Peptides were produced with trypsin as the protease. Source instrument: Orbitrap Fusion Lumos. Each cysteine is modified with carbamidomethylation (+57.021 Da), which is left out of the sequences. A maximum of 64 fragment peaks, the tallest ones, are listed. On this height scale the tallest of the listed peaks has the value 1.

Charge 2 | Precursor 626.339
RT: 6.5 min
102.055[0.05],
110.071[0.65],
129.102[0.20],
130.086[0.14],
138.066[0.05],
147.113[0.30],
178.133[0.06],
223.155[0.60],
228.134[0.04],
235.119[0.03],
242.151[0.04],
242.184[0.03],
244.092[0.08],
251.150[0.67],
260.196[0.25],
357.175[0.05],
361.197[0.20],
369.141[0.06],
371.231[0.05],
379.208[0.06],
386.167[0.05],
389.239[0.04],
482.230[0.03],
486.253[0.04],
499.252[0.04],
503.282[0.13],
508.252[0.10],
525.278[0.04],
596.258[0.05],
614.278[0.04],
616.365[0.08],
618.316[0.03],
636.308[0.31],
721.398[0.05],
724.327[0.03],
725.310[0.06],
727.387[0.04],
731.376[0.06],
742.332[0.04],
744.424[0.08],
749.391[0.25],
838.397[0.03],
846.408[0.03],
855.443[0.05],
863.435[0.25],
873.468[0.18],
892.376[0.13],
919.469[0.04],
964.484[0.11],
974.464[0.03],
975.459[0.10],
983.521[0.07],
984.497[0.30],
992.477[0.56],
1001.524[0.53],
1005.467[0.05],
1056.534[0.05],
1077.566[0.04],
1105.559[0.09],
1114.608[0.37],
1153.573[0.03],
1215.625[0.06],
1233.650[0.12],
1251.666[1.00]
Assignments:
- imm(E), 102.055
- imm(H), 110.071
- y1-H2O, 129.102
- y1-NH3, 130.086
- y1, 147.113
- a2, 223.155
- internal LN, 228.134
- internal LQ, 242.151
- y2-H2O, 242.184
- internal NE, 244.092
- b2, 251.150
- y2, 260.196
- internal LNE, 357.175
- b3-H2O, 361.197
- y3-H2O, 371.231
- b3, 379.208
- internal QEQ, 386.167
- y3, 389.239
- y4-NH3, 486.253
- internal LQEQ, 499.252
- y4, 503.282
- b4, 508.252
- y5, 616.365
- b5, 636.308
- a6, 721.398
- b6-H2O, 731.376
- y6, 744.424
- b6, 749.391
- b7-NH3, 846.408
- b7, 863.435
- y7, 873.468
- a8, 964.484
- b8-H2O, 974.464
- b8-NH3, 975.459
- y8-H2O, 983.521
- y8-NH3, 984.497
- b8, 992.477
- y8, 1001.524
- a9, 1077.566
- b9, 1105.559
- y9, 1114.608
- p, 1251.666
Top hit: HLQEQLNELK (confidence 0.99)
Formula: C54H90N16O18 | Intensity explained: 88% | Bonds covered: 9 of 9 | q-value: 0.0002 | Neutral mass: 1250.663 Da | Order taken from the database: none